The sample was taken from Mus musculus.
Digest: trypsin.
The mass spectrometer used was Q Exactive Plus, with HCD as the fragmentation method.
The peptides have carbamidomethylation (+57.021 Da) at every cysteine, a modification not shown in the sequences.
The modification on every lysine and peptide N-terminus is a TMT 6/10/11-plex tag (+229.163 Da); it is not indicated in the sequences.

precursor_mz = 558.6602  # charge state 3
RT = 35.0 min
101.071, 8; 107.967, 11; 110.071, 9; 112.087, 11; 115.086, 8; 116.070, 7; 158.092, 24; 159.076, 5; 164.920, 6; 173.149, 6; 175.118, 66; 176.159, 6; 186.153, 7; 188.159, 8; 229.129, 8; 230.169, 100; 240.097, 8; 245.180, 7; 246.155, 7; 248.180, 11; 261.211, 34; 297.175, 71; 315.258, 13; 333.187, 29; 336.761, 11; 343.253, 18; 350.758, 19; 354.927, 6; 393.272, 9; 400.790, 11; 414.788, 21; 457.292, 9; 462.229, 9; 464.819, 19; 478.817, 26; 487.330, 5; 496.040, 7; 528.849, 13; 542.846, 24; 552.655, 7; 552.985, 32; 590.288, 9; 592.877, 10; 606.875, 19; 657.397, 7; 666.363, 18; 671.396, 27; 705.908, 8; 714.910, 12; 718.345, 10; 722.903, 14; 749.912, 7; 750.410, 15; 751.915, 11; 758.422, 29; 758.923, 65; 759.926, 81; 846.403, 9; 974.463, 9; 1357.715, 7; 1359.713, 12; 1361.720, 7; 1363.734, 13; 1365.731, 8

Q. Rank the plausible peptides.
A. LKQQQQESAR
Conf.: firm, 99%

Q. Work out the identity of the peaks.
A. immonium Q = 101.071, immonium R-NH3 = 112.087, y1-NH3 = 158.092, y1 = 175.118, y2-NH3 = 229.129, whole tag = 230.169, y2 = 246.155, a1 = 315.258, y3 = 333.187, b1 = 343.253, b2++ = 350.758, b3++ = 414.788, y4 = 462.229, b4++ = 478.817, b5++ = 542.846, p-H2O+++ = 552.655, p-NH3+++ = 552.985, y5 = 590.288, b6++ = 606.875, y9++ = 666.363, b7++ = 671.396, b8-H2O++ = 705.908, b8++ = 714.910, y6 = 718.345, y7 = 846.403, y8 = 974.463

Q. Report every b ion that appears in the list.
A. b1, b2, b3, b4, b5, b6, b7 and b8.

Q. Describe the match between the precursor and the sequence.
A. Theoretical m/z 558.6615; mass error -2.3 ppm.

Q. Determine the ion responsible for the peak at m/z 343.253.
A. m/z 343.253: b1, the first residue (L), charge 1+.